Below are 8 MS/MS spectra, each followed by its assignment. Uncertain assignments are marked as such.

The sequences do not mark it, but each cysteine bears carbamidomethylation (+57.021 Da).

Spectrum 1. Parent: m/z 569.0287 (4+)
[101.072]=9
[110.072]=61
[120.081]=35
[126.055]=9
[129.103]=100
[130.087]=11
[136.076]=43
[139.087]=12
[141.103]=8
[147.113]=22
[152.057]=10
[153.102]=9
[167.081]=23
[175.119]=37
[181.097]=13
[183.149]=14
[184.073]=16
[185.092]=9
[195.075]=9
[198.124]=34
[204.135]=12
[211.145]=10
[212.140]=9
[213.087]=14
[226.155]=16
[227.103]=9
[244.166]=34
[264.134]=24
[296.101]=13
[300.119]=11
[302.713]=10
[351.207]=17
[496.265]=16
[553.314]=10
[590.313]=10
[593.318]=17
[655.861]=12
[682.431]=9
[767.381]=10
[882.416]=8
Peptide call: RLSAAS(ph)TIVPDSLDSSPPSHR - 0.40; else RLSAAST(ph)IVPDSLDSSPPSHR - 0.25; else RLS(ph)AASTIVPDSLDSSPPSHR - 0.20; else RLSAASTIVPDS(ph)LDSSPPSHR - 0.05
These differ only in where the modification sits.
Observed mass: 2272.086 Da
Fragment matches (first sequence): 110.072 (immonium H), 175.119 (y1), 496.265 (y4), 593.318 (y5), 767.381 (y7), 882.416 (y8)

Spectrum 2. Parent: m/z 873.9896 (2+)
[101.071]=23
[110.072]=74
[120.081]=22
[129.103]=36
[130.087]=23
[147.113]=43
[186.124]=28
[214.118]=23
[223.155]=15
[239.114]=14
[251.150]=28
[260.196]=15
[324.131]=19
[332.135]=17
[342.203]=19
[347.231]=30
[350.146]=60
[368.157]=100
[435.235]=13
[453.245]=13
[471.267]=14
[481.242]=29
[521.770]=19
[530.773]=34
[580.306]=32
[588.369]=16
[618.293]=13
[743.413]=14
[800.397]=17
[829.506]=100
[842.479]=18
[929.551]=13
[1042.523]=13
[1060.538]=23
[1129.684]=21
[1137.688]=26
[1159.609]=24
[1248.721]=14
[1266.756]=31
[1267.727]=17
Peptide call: ETHLHTVIEVLQSIK - 0.99
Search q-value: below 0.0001
Observed mass: 1745.965 Da
Order taken from the database: E1-H3, T6-V7, I8-E9, L11-Q12
Fragment matches: 101.071 (immonium Q), 110.072 (immonium H), 129.103 (y1-H2O), 130.087 (y1-NH3), 147.113 (y1), 223.155 (int(HL-CO)), 239.114 (int(TH)), 251.150 (int(HL)), 260.196 (y2), 342.203 (int(VIE)), 347.231 (y3), 350.146 (b3-H2O), 368.157 (b3), 453.245 (a4), 481.242 (b4), 521.770 (b9-H2O²⁺), 530.773 (b9²⁺), 580.306 (b10²⁺), 588.369 (y5), 618.293 (b5), 800.397 (b7-H2O), 929.551 (y8), 1042.523 (b9-H2O), 1060.538 (b9), 1129.684 (y10), 1159.609 (b10), 1248.721 (y11-H2O), 1266.756 (y11)

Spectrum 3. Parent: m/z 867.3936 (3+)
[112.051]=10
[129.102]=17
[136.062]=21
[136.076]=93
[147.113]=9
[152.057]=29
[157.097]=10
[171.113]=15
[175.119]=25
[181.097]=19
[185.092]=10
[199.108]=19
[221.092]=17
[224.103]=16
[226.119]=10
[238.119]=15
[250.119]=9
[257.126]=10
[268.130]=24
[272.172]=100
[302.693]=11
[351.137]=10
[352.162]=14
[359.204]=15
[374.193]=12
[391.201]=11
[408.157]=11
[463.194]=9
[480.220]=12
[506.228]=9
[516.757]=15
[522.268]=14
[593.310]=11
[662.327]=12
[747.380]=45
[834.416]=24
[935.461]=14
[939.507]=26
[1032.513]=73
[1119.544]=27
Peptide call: S(ph)PGQQLSPTSPTGYSPTSPQYSPR - 0.45; else SPGQQLSPTS(ph)PTGYSPTSPQYSPR - 0.25; else SPGQQLS(ph)PTSPTGYSPTSPQYSPR - 0.20
These differ only in where the modification sits.
Observed mass: 2599.159 Da
Fragment matches (first sequence): 136.076 (immonium Y), 157.097 (int(SP-CO)), 171.113 (int(PT-CO)), 175.119 (y1), 181.097 (int(PT-H2O)), 185.092 (int(SP)), 199.108 (int(PT)), 221.092 (int(GY)), 224.103 (b3-H3PO4), 226.119 (int(PQ)), 257.126 (int(QQ)), 272.172 (y2), 352.162 (b4-H3PO4), 359.204 (y3), 374.193 (y6²⁺), 480.220 (b5-H3PO4), 506.228 (int(PTGYS)), 516.757 (y9²⁺), 522.268 (y4), 593.310 (b6-H3PO4), 747.380 (y6), 834.416 (y7), 935.461 (y8), 1032.513 (y9), 1119.544 (y10)

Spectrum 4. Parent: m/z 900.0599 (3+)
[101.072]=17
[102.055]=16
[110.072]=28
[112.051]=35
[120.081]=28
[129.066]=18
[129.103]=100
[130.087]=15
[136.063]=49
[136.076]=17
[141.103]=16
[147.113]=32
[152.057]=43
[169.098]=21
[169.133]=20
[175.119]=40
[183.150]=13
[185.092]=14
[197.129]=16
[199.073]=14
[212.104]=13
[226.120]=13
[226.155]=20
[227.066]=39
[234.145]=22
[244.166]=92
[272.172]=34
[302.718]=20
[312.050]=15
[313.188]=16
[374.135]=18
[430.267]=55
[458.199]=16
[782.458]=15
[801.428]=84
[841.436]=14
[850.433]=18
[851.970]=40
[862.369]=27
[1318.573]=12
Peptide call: RGEDGEFAPSSANPSKPTSEAGS(ph)DPK - 0.15; else RGEDGEFAPSSANPSKPT(ph)SEAGSDPK - 0.15; else RGEDGEFAPSSANPS(ph)KPTSEAGSDPK - 0.15; else RGEDGEFAPSSANPSKPTS(ph)EAGSDPK - 0.15
These differ only in where the modification sits.
Observed mass: 2697.158 Da
Fragment matches (first sequence): 102.055 (immonium E), 120.081 (immonium F), 129.103 (y1-H2O), 130.087 (y1-NH3), 147.113 (y1), 226.155 (y2-H2O), 244.166 (y2), 458.199 (b4), 862.369 (b8), 1318.573 (b13)

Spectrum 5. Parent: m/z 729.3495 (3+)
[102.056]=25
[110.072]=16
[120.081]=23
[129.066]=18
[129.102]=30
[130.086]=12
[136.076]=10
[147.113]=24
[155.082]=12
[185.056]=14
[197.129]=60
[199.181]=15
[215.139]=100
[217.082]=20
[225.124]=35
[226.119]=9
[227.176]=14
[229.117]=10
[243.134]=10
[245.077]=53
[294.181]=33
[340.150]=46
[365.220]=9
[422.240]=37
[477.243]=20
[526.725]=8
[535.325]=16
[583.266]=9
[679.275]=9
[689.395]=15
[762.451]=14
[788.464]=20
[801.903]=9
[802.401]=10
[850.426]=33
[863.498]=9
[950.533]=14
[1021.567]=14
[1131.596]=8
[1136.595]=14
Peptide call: EIDEPGAGSGHDASTGGLLGAFK - 0.99
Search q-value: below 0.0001
Observed mass: 2185.027 Da
Order taken from the database: E1-I2, D3-E4, G6-H11, G16-L18
Fragment matches: 102.056 (a1), 110.072 (immonium H), 120.081 (immonium F), 129.066 (int(GA)), 129.102 (y1-H2O), 130.086 (y1-NH3), 147.113 (y1), 155.082 (int(PG)), 199.181 (int(LL-CO)), 215.139 (a2), 217.082 (int(DE-CO)), 225.124 (b2-H2O), 226.119 (int(PGA)), 227.176 (int(LL)), 229.117 (int(ID)), 243.134 (b2), 245.077 (int(DE)), 294.181 (y2), 340.150 (b3-H2O), 365.220 (y3), 422.240 (y4), 535.325 (y5), 762.451 (y8), 801.903 (y18²⁺), 802.401 (y18²⁺ iso1), 850.426 (y19²⁺), 863.498 (y9), 950.533 (y10), 1021.567 (y11), 1136.595 (y12)

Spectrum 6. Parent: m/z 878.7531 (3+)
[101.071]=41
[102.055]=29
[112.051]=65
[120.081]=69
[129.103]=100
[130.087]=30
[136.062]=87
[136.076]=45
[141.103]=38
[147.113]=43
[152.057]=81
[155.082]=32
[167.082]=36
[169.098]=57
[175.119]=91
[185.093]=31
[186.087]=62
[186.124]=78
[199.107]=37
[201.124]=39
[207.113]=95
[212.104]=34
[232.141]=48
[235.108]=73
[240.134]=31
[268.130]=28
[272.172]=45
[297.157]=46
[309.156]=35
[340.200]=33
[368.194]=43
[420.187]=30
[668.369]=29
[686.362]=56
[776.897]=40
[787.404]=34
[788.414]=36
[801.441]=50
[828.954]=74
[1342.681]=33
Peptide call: SFGQQPAAGAPS(ph)LPNDSKPTVEEVK - 0.55
Observed mass: 2633.237 Da
Fragment matches: 101.071 (immonium Q), 102.055 (immonium E), 120.081 (immonium F), 129.103 (y1-H2O), 130.087 (y1-NH3), 147.113 (y1), 207.113 (a2), 235.108 (b2), 240.134 (int(PAA)), 297.157 (int(QPA)), 368.194 (int(QPAA)), 420.187 (b4), 686.362 (y6-H2O), 801.441 (y7), 1342.681 (y12)

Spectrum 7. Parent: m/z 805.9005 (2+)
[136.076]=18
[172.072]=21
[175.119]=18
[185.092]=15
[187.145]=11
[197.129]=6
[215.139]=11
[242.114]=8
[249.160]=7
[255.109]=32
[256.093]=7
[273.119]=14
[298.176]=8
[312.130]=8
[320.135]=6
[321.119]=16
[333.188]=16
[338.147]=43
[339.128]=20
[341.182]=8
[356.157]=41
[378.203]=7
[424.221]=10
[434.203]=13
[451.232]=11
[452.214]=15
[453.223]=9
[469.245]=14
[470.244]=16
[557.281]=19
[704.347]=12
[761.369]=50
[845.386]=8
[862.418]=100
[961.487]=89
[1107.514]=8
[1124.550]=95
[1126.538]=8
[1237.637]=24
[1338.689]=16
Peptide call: NGTTLYVTGFSHGTR - 0.99
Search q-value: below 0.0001
Observed mass: 1609.786 Da
Order taken from the database: N1-G2, G13-T14
Fragment matches: 136.076 (immonium Y), 172.072 (b2), 175.119 (y1), 187.145 (int(TL-CO)), 197.129 (int(TL-H2O)), 215.139 (int(TL)), 255.109 (b3-H2O), 256.093 (b3-NH3), 273.119 (b3), 333.188 (y3), 356.157 (b4-H2O), 378.203 (int(TLY)), 453.223 (y4-NH3), 469.245 (b5-H2O), 470.244 (y4), 557.281 (y5), 704.347 (y6), 761.369 (y7), 845.386 (y8-NH3), 862.418 (y8), 961.487 (y9), 1107.514 (y10-NH3), 1124.550 (y10), 1237.637 (y11), 1338.689 (y12)

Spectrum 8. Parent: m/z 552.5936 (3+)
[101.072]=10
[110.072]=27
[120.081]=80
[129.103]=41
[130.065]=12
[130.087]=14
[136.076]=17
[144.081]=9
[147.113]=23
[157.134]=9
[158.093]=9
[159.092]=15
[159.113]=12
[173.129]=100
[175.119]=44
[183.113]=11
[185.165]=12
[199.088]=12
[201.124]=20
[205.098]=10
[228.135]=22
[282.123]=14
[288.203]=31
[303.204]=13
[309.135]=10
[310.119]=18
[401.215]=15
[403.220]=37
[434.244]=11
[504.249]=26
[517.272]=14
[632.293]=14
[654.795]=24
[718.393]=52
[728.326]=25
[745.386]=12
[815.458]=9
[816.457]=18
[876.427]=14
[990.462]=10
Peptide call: SIFGEDSDTFRPER - 0.90
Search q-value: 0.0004
Observed mass: 1654.759 Da
Order taken from the database: S1-I2, G4-D6, S7-D8, T9-R11, P12-E13
Fragment matches: 120.081 (immonium F), 158.093 (y1-NH3), 173.129 (a2), 175.119 (y1), 183.113 (b2-H2O), 201.124 (b2), 205.098 (int(FG)), 401.215 (y3), 403.220 (y6²⁺), 504.249 (y8²⁺), 654.795 (y11²⁺), 728.326 (y12²⁺), 990.462 (y8-NH3)

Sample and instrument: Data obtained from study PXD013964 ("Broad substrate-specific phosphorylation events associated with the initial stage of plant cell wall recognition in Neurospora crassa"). Organism of origin: Neurospora crassa. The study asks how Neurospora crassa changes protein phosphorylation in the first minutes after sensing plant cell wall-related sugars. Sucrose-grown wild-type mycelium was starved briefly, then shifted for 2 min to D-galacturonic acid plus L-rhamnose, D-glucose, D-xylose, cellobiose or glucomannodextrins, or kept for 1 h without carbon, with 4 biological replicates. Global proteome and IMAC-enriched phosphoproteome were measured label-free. Proteins were digested with trypsin. Run on Q Exactive.